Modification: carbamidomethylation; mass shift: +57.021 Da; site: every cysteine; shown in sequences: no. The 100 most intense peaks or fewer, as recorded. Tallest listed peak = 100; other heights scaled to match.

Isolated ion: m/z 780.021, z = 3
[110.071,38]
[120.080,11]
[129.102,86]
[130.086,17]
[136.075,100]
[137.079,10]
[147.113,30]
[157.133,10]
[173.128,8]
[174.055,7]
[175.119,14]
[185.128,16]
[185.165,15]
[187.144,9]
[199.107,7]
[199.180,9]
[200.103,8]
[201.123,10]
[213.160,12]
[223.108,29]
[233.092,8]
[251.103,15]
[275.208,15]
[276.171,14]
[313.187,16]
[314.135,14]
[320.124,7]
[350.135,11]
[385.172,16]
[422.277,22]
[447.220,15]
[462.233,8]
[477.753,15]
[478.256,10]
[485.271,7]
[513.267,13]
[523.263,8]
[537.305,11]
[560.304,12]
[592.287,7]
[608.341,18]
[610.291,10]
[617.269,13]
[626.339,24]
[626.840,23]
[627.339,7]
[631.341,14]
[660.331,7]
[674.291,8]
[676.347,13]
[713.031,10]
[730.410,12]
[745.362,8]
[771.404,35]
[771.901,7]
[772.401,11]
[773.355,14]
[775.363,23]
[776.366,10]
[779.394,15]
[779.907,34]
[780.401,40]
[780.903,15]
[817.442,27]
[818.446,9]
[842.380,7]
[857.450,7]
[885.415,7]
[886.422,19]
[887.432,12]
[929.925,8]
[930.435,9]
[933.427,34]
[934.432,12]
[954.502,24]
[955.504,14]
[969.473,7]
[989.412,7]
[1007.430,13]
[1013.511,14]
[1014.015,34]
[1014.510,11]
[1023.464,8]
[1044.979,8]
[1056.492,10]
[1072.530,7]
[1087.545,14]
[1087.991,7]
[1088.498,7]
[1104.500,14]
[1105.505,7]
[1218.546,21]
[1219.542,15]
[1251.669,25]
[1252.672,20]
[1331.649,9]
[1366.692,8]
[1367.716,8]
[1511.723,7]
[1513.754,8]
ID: YSSAAHGVSM[Oxidation]LNW[Dioxidation]DYADFKK (confidence 90%)
Modifications: oxidation on M10 and dioxidation on W13; Backbone bonds with an ion: 15 of 19; Precursor neutral mass: 2337.041 Da; Residues the ladder does not order: S3-A5, S9-M10, W13-D14
Peak assignments: 136.075 is immonium Y, 129.102 is y(1)-H2O, 110.071 is immonium H, 771.404 is y(6), 147.113 is y(1), 223.108 is a(2), 422.277 is y(3), 1218.546 is y(9), 608.341 is y(5), 130.086 is y(1)-NH3, 1219.542 is y(9) M+1, 251.103 is b(2), 275.208 is y(2), 773.355 is b(8), 1104.500 is y(8), 617.269 is b(6), 1007.430 is b(10), 350.135 is internal DYA, 120.080 is immonium F, 772.401 is y(6) M+1, 537.305 is y(4), 137.079 is immonium Y M+1, 930.435 is y(15)^2+ M+1, 745.362 is a(8), 233.092 is b(2)-H2O, 674.291 is b(7), 929.925 is y(15)^2+, 462.233 is internal ADFK, 989.412 is b(10)-H2O, 1088.498 is y(19)^2+ M+1, 842.380 is b(9)-H2O, 1105.505 is y(8) M+1, 320.124 is b(3)-H2O, 1087.991 is y(19)^2+

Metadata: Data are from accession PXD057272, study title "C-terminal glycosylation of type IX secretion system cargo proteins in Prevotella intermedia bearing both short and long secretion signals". Organism(s): Prevotella intermedia ATCC 25611 = DSM 20706. Experimental condition: strain: ATCC 25611; medium: brain-heart infusion and tryptic soy broth with hemin, vitamin K and cysteine; time: 24 h growth. Enzyme used for proteolysis: trypsin. Analysis was carried out on Orbitrap Fusion Lumos.